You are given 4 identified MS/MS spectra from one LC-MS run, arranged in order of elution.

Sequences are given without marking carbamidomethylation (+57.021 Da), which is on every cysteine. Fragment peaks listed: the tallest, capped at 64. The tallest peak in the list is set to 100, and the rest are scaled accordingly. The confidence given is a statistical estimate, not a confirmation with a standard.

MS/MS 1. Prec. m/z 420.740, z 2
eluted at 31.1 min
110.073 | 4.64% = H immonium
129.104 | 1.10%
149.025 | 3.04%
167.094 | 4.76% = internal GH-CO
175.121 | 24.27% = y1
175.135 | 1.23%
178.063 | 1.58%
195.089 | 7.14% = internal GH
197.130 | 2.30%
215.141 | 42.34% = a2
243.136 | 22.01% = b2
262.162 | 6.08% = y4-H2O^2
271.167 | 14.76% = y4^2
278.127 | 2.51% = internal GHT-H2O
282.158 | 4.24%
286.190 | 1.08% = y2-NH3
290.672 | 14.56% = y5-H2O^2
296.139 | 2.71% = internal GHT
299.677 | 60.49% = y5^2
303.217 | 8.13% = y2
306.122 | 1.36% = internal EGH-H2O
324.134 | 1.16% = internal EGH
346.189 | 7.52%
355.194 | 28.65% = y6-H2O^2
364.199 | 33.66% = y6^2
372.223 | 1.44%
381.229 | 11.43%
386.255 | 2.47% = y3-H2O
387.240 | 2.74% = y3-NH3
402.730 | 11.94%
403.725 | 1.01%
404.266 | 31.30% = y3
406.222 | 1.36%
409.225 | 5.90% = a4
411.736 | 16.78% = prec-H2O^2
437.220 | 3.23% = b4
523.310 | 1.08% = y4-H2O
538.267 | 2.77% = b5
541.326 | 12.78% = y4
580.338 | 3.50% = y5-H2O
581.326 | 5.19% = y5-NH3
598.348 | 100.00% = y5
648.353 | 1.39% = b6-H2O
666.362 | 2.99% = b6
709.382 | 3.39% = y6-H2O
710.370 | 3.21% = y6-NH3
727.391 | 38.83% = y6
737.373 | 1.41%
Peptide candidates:
* LEGHTKR [99%]

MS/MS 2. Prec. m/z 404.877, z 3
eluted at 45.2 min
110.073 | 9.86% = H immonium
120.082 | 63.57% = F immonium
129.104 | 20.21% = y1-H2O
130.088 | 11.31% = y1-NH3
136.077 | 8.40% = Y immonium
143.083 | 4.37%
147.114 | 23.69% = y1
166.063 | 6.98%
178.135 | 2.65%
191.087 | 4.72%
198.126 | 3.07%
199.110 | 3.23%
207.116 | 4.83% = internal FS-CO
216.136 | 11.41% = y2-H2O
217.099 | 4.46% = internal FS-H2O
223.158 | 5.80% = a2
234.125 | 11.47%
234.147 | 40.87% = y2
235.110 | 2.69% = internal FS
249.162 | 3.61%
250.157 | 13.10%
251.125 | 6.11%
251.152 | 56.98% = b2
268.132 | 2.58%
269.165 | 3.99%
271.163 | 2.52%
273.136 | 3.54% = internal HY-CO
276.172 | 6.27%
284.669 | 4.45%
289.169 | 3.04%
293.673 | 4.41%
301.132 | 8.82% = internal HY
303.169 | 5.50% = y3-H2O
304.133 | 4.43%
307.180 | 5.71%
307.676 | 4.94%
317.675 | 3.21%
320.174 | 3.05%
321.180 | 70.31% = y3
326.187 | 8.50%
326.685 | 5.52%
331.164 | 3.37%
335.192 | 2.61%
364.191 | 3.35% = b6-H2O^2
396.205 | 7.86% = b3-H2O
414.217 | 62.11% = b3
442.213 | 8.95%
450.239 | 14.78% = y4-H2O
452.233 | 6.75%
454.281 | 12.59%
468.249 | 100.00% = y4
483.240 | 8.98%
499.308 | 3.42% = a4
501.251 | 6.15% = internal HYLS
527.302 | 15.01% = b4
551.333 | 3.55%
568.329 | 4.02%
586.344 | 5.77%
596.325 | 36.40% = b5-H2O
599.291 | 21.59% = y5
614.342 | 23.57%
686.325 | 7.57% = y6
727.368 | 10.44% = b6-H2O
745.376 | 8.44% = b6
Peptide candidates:
* LHYLSMFSSK [99%]

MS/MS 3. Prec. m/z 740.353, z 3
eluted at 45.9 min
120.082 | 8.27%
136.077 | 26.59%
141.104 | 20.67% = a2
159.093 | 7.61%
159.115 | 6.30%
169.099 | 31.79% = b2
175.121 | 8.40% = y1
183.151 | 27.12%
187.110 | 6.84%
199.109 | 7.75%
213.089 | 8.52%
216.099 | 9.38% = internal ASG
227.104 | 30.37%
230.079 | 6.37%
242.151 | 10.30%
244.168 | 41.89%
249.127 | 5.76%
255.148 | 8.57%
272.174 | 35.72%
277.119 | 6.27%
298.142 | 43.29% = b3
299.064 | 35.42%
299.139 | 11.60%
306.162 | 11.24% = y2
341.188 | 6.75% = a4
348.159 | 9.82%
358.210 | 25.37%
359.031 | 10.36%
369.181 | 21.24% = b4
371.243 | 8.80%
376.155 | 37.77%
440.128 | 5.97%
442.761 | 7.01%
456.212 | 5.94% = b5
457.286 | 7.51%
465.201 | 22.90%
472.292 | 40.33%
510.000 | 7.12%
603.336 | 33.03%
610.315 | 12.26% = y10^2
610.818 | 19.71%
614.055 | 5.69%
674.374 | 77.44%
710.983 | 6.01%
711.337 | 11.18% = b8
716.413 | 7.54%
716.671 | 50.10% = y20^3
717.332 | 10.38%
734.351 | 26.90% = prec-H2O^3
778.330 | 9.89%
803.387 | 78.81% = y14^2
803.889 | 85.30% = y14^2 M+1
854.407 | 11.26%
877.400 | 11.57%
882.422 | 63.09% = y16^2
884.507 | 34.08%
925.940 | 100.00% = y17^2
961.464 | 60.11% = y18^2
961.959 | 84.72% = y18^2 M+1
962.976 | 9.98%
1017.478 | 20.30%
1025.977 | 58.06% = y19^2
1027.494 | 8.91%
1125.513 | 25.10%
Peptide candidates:
* APEASGTPSSDAVSRLEEEMR [90%]

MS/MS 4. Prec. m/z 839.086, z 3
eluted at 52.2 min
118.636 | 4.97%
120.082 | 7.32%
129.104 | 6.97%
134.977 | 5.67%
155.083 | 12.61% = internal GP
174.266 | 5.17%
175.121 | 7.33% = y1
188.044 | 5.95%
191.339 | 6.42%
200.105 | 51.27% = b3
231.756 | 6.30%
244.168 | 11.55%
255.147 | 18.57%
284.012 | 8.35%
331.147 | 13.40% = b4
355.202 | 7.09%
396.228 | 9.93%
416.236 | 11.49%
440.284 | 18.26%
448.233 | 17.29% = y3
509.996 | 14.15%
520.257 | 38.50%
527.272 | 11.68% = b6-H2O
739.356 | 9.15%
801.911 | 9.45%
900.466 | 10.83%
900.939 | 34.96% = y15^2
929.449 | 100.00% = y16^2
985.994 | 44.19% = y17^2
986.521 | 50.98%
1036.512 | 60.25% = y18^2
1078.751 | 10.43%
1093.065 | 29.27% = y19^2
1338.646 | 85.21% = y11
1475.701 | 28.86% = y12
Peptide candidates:
* GAAMLTLGPEVHPDTIYSVDWSR [90%]

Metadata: The sample was taken from Homo sapiens. Precursors were fragmented using HCD.